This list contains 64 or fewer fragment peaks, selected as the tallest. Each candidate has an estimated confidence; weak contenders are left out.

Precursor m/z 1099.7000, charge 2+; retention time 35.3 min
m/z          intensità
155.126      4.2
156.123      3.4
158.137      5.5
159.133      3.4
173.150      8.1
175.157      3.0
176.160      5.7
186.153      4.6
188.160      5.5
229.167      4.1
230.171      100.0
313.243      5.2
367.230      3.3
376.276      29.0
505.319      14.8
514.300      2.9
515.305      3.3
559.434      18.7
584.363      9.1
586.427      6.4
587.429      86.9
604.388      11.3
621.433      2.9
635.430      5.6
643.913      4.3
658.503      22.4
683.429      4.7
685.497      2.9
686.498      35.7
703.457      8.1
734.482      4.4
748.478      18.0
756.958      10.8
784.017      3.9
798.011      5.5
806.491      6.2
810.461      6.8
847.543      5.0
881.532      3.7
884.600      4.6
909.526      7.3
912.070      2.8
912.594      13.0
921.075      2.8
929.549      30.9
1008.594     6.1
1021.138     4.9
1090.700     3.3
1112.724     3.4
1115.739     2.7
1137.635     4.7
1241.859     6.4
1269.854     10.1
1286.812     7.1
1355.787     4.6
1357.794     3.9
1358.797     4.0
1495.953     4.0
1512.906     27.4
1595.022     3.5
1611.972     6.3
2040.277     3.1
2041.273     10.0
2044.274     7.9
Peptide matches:
  (tmt)-K(tmt)VPEK(tmt)PEVVEK(tmt), 99%
PTMs: a TMT 6/10/11-plex tag on the N-terminus, a TMT 6/10/11-plex tag on K1, a TMT 6/10/11-plex tag on K5 and a TMT 6/10/11-plex tag on K11 | Molecular formula: C90[13C]16H180N18[15N]4O26 | Theoretical neutral mass: 2197.3857 Da | Precursor error: -0.1 ppm | Share of listed intensity explained: 79% | Cleavages seen: 8 of 10 | Protein: Titin (Ttn, A2ASS6) | Residues: 12698-12708 | Organism: Mus musculus | Order not shown by the fragments: P3-E4, P6-E7
Interpreted peaks: 376.276 y1 | 505.319 y2 | 604.388 y3 | 703.457 y4 | 929.549 y6 | 1286.812 y7 | 643.913 y7²⁺ | 1512.906 y9 | 756.958 y9²⁺ | 1611.972 y10 | 806.491 y10²⁺ | 587.429 b1 | 686.498 b2 | 912.594 b4 | 1269.854 b5 | 635.430 b5²⁺ | 1495.953 b7 | 748.478 b7²⁺ | 1595.022 b8 | 798.011 b8²⁺ | 847.543 b9²⁺ | 912.070 b10²⁺ | 559.434 a1 | 658.503 a2 | 884.600 a4 | 1241.859 a5 | 1090.700 p-H2O²⁺ | 584.363 internal PEK(tmt) | 683.429 internal VPEK(tmt) | 810.461 internal PEK(tmt)PE | 909.526 internal PEK(tmt)PEV | 230.171 cleaved tag

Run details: Sampled organism(s): Mus musculus. Recorded for this sample: material: skeletal muscle. The protease used was trypsin. Measurements were performed with Q Exactive HF as the instrument.